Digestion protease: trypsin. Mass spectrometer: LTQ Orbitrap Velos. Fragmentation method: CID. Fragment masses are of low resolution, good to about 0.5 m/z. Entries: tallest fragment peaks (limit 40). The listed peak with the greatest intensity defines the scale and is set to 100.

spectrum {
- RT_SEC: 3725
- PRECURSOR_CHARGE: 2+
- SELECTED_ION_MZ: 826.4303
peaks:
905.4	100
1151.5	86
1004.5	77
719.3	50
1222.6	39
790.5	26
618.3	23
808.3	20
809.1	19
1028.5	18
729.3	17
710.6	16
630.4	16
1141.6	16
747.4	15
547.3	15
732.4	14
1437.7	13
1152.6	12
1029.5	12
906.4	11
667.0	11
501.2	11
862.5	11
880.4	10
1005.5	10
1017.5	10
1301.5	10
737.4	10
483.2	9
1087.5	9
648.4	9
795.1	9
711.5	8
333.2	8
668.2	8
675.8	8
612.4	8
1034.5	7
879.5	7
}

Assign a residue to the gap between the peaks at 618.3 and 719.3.
The residue matching the gap of 101.0 is threonine (T), residue mass 101.0.

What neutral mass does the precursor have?
A neutral mass of 1650.846 Da follows from (m/z − 1.00728) × 2.

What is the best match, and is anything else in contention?
- TLSQAFVDATATIGEK (near certain, 99%)

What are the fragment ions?
- 905.4: y9
- 1151.5: y11
- 1004.5: y10
- 719.3: y7
- 1222.6: y12
- 790.5: y8
- 618.3: y6
- 729.3: b7-H2O
- 710.6: y14-H2O++
- 630.4: b6-H2O
- 747.4: b7
- 547.3: y5
- 1437.7: y14
- 1152.6: y11 13C
- 906.4: y9 13C
- 667.0: y13-H2O++
- 501.2: b5
- 862.5: b8
- 1005.5: y10 13C
- 1017.5: b10-NH3
- 483.2: b5-H2O
- 1087.5: b11-H2O
- 648.4: b6
- 333.2: y3
- 675.8: y13++
- 1034.5: b10

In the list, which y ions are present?
y3, y5, y6, y7, y8, y9, y10, y11, y12, y13 and y14.

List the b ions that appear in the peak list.
b5, b6, b7, b8 and b10.